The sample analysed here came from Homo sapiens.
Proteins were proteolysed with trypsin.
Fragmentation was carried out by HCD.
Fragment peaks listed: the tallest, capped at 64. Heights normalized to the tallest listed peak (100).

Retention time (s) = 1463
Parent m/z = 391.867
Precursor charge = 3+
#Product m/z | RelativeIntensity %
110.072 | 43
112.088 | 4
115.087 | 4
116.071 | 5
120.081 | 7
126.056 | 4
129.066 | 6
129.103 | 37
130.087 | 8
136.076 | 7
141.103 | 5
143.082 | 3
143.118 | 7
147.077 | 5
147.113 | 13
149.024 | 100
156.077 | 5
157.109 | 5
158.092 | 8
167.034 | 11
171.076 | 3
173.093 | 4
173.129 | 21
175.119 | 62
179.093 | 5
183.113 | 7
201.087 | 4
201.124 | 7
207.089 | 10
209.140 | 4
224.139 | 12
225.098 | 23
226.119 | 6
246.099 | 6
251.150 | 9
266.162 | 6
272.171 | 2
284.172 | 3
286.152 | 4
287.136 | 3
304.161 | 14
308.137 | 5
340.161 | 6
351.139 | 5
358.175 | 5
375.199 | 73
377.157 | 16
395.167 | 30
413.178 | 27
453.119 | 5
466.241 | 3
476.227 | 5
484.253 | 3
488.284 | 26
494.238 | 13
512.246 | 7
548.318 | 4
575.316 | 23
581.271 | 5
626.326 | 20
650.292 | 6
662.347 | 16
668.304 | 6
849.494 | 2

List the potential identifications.
HSTSVSSLAER
Estimated confidence: secure, 99%
Could also be: none close

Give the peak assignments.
{"110.072": "imm. H", "112.088": "imm. R-NH3", "157.109": "y1-H2O", "158.092": "y1-NH3", "173.093": "AE-CO internal", "173.129": "SL-CO internal", "175.119": "y1", "183.113": "SL-H2O internal", "201.087": "AE internal", "201.124": "SL internal", "225.098": "b2", "286.152": "y2-H2O", "287.136": "y2-NH3", "304.161": "y2", "308.137": "b3-H2O", "358.175": "y3-NH3", "375.199": "y3", "395.167": "b4-H2O", "413.178": "b4", "484.253": "a5", "488.284": "y4", "494.238": "b5-H2O", "512.246": "b5", "575.316": "y5", "581.271": "b6-H2O", "662.347": "y6", "668.304": "b7-H2O"}